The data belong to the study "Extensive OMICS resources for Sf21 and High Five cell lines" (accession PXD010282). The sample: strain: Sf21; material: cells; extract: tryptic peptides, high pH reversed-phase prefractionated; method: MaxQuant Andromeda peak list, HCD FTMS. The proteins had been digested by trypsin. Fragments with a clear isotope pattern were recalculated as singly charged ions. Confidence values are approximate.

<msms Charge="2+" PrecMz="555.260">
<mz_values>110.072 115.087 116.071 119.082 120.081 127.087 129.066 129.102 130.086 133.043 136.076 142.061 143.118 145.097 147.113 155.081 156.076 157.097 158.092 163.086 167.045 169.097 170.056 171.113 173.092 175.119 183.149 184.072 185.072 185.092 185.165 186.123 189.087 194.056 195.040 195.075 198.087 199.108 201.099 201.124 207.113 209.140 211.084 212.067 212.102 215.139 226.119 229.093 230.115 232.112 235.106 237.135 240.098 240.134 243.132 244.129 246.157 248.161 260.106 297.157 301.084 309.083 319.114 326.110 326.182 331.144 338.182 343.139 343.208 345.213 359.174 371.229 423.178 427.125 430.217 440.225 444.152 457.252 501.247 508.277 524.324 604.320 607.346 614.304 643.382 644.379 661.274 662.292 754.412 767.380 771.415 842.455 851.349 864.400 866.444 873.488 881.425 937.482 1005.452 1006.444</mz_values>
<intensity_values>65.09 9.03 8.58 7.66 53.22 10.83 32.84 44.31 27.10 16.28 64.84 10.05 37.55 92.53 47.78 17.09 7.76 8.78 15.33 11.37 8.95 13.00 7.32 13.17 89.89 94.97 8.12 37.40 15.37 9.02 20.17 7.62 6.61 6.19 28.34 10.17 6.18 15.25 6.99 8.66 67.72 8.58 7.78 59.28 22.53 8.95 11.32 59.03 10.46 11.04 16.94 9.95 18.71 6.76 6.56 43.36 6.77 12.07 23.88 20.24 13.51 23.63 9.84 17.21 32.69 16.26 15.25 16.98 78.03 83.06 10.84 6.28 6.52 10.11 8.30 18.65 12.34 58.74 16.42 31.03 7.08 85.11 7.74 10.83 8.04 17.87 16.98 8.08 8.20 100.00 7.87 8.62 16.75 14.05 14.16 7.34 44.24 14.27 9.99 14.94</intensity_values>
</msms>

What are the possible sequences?
NNNYFNPAR (0.99)

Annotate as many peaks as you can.
y6 (767.380), y1 (175.119), y5 (604.320), y3 (343.208), Imm-Y (136.076), b2-NH3 (212.067), b2 (229.093), y4 (457.252), Imm-F (120.081), y7 (881.425), y3-NH3 (326.182), y4-NH3 (440.225), b3-NH3 (326.110), b3 (343.139), y1-NH3 (158.092), y7-NH3 (864.400), internal FNP (359.174), b2-H2O (211.084), a2 (201.099), y2 (246.157)

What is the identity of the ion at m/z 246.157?
m/z 246.157 is assigned as y2, that is, the last 2 residues (AR), charge 1+.

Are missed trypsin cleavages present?
It has none.

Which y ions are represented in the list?
y1, y2, y3, y4, y5, y6 and y7.

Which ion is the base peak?
That peak, m/z 767.380, is y6: the last 6 residues (YFNPAR), charge 1+.